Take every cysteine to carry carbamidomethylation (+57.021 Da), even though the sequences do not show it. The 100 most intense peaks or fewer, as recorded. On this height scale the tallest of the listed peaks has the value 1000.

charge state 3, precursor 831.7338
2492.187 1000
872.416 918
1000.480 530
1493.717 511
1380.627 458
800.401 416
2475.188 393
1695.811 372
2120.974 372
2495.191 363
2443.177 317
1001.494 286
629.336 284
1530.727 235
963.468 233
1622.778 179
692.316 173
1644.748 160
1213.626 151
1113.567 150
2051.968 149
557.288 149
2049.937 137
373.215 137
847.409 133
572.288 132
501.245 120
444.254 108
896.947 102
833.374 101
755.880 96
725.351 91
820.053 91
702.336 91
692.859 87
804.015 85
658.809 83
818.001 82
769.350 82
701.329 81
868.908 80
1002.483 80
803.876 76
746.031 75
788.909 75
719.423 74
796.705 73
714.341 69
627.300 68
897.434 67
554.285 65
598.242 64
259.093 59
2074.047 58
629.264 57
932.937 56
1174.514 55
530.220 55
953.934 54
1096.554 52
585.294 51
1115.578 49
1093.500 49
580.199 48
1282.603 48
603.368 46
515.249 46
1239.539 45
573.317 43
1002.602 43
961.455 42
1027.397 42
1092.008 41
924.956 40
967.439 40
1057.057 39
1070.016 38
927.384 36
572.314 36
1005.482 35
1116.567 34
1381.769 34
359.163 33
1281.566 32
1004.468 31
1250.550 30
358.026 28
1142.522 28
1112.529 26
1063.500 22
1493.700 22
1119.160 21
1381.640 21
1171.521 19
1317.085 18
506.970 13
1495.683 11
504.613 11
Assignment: EEVK[+86.0368]EVYM[+15.9949]GNVIQGGEGQAPTR
Match probability: 75%
Assignments: {"373.215": "y3", "444.254": "y4", "572.314": "y5", "629.336": "y6", "872.416": "y9", "1000.480": "y10", "1113.567": "y11", "557.288": "y11++", "1530.727": "y15", "847.409": "y16++", "896.947": "y17++", "259.093": "b2", "572.288": "b4", "701.329": "b5", "800.401": "b6", "963.468": "b7", "1281.566": "b10", "1380.627": "b11", "1493.717": "b12", "932.937": "b16++", "961.455": "b17++", "2049.937": "b18", "2120.974": "b19", "1096.554": "y11-NH3", "554.285": "b4-H2O", "1381.640": "b11 isotope"}

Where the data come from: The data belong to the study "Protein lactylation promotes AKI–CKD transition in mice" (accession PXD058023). The specimen is from Mus musculus. The sample: material: kidney. The protease here was trypsin. Instrument = timsTOF Pro. Fragments with a clear isotope pattern were recalculated as singly charged ions.